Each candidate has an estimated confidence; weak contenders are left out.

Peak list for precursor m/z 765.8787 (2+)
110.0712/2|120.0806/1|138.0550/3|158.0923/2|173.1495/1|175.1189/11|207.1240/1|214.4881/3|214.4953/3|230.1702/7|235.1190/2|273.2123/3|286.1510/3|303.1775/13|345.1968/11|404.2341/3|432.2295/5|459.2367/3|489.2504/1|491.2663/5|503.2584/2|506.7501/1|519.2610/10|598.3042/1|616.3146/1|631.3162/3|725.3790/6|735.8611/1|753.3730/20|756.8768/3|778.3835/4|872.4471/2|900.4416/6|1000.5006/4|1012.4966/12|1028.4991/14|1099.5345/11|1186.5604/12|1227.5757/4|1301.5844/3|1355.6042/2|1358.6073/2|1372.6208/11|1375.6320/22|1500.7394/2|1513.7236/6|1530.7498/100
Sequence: [TMT6plex]-DSSPHFQAEQR [almost certain, 99%]
Theoretical neutral mass: 1529.7426 Da; Error: +0.2 ppm; Bonds covered: 10 of 10; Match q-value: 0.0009; Species: Homo sapiens; Order taken from the database: none
Fragment annotation: 175.1189 is y1+; 303.1775 is y2+; 503.2584 is y4+; 631.3162 is y5+; 778.3835 is y6+; 1012.4966 is y8+; 506.7501 is y8++; 1186.5604 is y10+; 345.1968 is b1+; 432.2295 is b2+; 519.2610 is b3+; 616.3146 is b4+; 753.3730 is b5+; 900.4416 is b6+; 1028.4991 is b7+; 1099.5345 is b8+; 158.0923 is y1-NH3+; 286.1510 is y2-NH3+; 598.3042 is b4-H2O+; 404.2341 is a2+; 491.2663 is a3+; 725.3790 is a5+; 872.4471 is a6+; 1000.5006 is a7+; 756.8768 is precursor-H2O++; 1530.7498 is precursor+; 207.1240 is int(PH-CO); 235.1190 is int(PH); 110.0712 is immonium H; 120.0806 is immonium F; 230.1702 is whole tag

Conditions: Sample origin: Homo sapiens. Recorded for this sample: material: esophageal biopsy; multiplexed: Barrett's esophagus, paired adjacent normal and non-Barrett's control biopsies. Digestion: trypsin. For these measurements the instrument was Q Exactive HF-X. Fragment peaks have been charge-reduced to 1+ wherever their charge could be determined.